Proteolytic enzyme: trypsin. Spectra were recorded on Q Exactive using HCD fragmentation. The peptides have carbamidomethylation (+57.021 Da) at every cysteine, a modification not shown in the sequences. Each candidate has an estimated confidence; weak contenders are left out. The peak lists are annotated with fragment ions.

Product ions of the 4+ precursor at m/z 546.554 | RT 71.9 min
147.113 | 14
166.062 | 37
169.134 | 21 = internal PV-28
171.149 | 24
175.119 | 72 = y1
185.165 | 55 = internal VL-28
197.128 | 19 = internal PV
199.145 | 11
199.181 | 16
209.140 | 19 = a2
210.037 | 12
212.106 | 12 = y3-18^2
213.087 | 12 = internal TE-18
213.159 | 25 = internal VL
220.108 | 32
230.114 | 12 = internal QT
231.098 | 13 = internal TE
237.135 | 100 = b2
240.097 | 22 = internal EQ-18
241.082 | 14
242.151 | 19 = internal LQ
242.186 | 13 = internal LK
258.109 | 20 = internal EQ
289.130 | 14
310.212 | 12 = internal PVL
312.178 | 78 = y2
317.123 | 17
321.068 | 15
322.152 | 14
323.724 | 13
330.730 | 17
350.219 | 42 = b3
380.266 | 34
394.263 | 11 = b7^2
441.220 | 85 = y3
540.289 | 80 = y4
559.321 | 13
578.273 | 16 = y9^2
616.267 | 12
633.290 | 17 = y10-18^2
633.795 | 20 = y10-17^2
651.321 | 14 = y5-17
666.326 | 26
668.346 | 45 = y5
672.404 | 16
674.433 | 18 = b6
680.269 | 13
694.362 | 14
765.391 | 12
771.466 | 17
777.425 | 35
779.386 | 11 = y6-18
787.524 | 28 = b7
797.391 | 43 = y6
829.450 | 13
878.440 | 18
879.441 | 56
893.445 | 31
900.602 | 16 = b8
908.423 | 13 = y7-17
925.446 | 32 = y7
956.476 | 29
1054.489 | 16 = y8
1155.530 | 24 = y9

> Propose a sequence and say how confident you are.
VHLKPVLLQTEQEQVEHR [0.99]